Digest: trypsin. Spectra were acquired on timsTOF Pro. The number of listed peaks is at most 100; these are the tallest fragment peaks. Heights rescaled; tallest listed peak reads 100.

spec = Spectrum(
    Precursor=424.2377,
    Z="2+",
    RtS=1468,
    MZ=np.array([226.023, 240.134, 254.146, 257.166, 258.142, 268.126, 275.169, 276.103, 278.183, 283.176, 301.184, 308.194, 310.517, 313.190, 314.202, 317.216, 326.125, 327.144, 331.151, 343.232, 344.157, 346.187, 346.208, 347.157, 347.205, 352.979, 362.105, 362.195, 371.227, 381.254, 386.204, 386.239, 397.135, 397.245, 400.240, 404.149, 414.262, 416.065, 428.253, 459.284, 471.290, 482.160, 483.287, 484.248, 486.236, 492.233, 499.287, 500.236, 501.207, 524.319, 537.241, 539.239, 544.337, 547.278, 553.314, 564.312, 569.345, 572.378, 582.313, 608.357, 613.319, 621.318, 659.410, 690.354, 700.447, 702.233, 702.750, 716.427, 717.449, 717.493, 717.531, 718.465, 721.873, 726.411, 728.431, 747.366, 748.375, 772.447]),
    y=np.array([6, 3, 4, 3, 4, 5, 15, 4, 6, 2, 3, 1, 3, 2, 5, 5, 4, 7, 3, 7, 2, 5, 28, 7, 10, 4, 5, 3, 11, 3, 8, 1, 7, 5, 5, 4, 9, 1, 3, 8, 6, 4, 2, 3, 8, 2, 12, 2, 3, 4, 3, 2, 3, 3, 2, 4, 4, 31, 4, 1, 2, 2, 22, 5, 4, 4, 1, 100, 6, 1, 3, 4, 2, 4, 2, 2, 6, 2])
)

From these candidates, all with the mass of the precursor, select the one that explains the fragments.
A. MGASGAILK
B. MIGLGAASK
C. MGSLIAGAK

Candidate C. b and y ion matches: 2 for A, 1 for B and 7 for C.

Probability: 99%
Peak labels: 258.142 y3-NH3; 275.169 y3; 276.103 b3; 278.183 y6-NH3++; 346.208 y4; 371.227 internal GSLI; 459.284 y5; 572.378 y6; 659.410 y7; 716.427 y8